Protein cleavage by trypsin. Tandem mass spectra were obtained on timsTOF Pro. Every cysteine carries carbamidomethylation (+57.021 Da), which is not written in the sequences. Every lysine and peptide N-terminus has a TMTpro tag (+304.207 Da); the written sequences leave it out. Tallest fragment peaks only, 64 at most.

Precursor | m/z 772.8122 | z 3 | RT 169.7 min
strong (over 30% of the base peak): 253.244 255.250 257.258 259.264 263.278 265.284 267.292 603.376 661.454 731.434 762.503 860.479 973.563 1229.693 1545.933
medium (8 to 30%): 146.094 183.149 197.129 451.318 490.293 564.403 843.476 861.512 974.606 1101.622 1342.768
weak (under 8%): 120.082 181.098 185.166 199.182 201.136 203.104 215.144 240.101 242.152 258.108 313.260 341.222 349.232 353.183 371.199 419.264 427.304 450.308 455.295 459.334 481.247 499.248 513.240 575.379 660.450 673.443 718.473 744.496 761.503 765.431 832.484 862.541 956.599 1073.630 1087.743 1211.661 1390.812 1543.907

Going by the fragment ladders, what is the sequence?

The precursor ion (m/z 772.8122, charge 3+) has a neutral mass of 2315.415 Da.

y ladder, read from the C-terminal end, beginning with water plus a proton (19.018):
y1 451.318: +432.300 = K(+304.21)
y2 564.403: +113.085 = L/I
y3 661.454: +97.051 = P
y4 762.503: +101.049 = T
y 1087.743: +325.240 = a gap of unknown composition
What is left from the last y ion to MH+: 1228.68 = a gap of unknown composition

b series, read from the N-terminus, starting from a proton (1.007):
b1 419.264: +418.257 = N with the terminal +304.21
b2 490.293: +71.029 = A
b3 603.376: +113.083 = L/I
b4 731.434: +128.058 = Q
b5 860.479: +129.045 = E
b6 973.563: +113.084 = L/I
b7 1101.622: +128.059 = Q
b8 1229.693: +128.071 = Q
b9 1342.768: +113.075 = L/I

The complement of y 762.503 lies 212.16 from b 1342.768: a gap, perhaps L/I + V

That gives NALQELQQL[gap 212.16]TPLK; these steps do not settle the rest. L is written for L/I.

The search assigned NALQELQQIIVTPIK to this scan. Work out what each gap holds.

212.16: IV, 212.152 by calculation
The peptide's calculated mass is 2315.407 Da.

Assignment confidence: very strong
Peaks accounted for: b5 = 860.479 | y3 = 661.454 | b6 = 973.563 | y4 = 762.503 | b8 = 1229.693 | b4 = 731.434 | b3 = 603.376 | b7 = 1101.622 | y1 = 451.318 | b2 = 490.293 | b9 = 1342.768 | y2 = 564.403 | b1 = 419.264 | a5 = 832.484 | a3 = 575.379 | internal QELQ = 499.248 | b8-H2O = 1211.661 | y7 = 1087.743 | y4-H2O = 744.496 | a7 = 1073.630